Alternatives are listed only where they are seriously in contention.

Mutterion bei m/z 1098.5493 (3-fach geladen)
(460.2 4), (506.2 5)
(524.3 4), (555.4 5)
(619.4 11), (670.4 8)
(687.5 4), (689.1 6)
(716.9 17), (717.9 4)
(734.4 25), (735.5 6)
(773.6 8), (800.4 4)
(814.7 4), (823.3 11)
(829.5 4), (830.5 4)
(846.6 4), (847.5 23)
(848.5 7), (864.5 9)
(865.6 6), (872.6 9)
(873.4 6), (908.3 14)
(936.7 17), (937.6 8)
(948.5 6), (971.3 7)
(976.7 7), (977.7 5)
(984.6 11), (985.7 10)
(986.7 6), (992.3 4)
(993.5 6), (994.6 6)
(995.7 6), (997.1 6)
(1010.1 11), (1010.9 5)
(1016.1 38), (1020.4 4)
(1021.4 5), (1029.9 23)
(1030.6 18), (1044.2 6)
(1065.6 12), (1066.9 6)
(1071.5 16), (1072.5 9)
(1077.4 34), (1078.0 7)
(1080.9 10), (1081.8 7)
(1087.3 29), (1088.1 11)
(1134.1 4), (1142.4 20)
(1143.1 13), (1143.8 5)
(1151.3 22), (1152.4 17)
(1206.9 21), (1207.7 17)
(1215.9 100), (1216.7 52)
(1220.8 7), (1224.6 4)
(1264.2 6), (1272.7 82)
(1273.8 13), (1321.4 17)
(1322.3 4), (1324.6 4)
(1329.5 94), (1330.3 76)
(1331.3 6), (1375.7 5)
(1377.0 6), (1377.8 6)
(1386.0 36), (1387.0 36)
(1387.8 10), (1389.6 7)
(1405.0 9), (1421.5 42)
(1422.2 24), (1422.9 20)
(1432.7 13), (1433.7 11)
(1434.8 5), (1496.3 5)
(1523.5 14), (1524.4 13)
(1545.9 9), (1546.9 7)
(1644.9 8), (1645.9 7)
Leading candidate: TFGM(ox)ALNLEQDSVGAVVLGDYLHISEGNTVK [99%]
Mass error: -0.8 ppm; Matched intensity: 47%; Bond coverage: 18 of 30
Annotation:
1215.9 y23(2+)
1329.5 y25(2+)
1421.5 y27(2+)
1016.1 y29(3+)
1386.0 y26(2+)
1087.3 y21(2+)
734.4 y7
1029.9 y20(2+)
847.5 y8
1151.3 y22(2+)
1206.9 y23-18(2+)
1422.9 b13
716.9 y13(2+)
936.7 y18(2+)
1523.5 y29(2+)
908.3 y17(2+)
1432.7 y13
823.3 y15(2+)
1433.7 y13 M+1
984.6 y9
872.6 y16(2+)
864.5 b8
1545.9 y14
1644.9 y15
848.5 y8 M+1
1546.9 y14 M+1
1645.9 y15 M+1
865.6 b8 M+1
735.5 y7 M+1
993.5 b9
506.2 b5-18
1375.7 y12
830.5 y8-17
524.3 b5
829.5 y8-18

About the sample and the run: Organisms in this study: Bathymodiolus thermophilus and Bathymodiolus azoricus. The sample: material: gill tissue. The proteins had been digested by trypsin. Low-resolution MS/MS; allow 0.5 m/z on fragment masses.